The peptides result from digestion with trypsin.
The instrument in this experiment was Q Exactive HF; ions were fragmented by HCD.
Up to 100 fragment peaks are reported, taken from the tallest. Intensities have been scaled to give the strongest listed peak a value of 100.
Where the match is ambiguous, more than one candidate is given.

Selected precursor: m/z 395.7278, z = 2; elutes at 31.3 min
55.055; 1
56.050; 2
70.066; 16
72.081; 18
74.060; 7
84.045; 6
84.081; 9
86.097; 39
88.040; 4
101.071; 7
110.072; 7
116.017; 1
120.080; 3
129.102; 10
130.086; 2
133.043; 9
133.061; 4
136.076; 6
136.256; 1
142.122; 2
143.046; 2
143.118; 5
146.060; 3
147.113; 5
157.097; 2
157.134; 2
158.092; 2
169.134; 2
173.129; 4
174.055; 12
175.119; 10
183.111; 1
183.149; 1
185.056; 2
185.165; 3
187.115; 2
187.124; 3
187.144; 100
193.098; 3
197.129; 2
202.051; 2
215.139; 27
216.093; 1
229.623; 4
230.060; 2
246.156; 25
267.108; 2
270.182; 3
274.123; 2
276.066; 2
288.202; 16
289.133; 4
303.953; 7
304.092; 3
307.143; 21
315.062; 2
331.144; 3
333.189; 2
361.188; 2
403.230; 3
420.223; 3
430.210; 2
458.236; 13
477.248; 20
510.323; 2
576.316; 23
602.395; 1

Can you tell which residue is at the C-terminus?
Lysine [K].

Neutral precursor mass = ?
That works out to 789.441 Da: (m/z − 1.00728) × 2.

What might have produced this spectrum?
* TLVGLC(+57.02)K (firm)

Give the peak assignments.
immonium V 72.081
a1 74.060
immonium K-NH3 84.081
immonium L/I 86.097
y1-H2O 129.102
y1-NH3 130.086
immonium C(cam) 133.043
y1 147.113
internal VG 157.097
a2 187.144
b2-H2O 197.129
b2 215.139
internal LVG 270.182
internal LC(+57.02) 274.123
y2-H2O 289.133
y2 307.143
internal GLC(+57.02) 331.144
y3 420.223
internal VGLC(+57.02) 430.210
y4 477.248
y5 576.316

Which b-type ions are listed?
b2.

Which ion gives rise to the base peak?
mz=187.144; ion=a2; description=the first 2 residues (TL), charge 1+, minus CO